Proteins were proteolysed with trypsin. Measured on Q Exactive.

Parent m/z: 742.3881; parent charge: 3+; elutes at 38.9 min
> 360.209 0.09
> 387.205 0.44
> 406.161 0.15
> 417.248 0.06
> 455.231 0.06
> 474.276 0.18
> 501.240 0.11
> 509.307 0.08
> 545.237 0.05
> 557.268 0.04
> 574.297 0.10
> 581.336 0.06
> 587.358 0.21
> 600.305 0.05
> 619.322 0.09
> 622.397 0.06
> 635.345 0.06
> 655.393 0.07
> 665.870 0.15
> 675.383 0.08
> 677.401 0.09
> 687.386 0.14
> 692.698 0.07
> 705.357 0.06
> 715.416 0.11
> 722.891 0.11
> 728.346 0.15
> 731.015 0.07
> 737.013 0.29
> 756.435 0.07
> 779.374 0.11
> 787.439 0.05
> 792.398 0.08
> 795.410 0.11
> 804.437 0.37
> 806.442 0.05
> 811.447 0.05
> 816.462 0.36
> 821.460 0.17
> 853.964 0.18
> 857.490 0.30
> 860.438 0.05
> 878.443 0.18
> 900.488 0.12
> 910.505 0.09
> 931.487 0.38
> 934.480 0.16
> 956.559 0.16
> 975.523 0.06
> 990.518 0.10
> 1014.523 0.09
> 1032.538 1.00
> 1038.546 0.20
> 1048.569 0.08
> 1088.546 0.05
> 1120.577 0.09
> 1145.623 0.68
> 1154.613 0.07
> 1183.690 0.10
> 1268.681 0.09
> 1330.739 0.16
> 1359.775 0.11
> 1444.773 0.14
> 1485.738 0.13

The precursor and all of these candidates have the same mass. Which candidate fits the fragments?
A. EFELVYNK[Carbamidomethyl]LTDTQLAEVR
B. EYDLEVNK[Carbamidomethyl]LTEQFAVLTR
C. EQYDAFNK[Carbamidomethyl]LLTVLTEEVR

Option A.

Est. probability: 90%
Fragment matches:
- 406.161: b3
- 474.276: y4
- 501.240: b4-H2O
- 587.358: y5
- 600.305: b5-H2O
- 665.870: y11²⁺
- 705.357: b11²⁺
- 715.416: y6
- 722.891: y12²⁺
- 795.410: y13-H2O²⁺
- 804.437: y13²⁺
- 816.462: y7
- 853.964: y14²⁺
- 910.505: y15²⁺
- 931.487: y8
- 1014.523: y9-H2O
- 1032.538: y9
- 1048.569: y17²⁺
- 1145.623: y10
- 1330.739: y11
- 1444.773: y12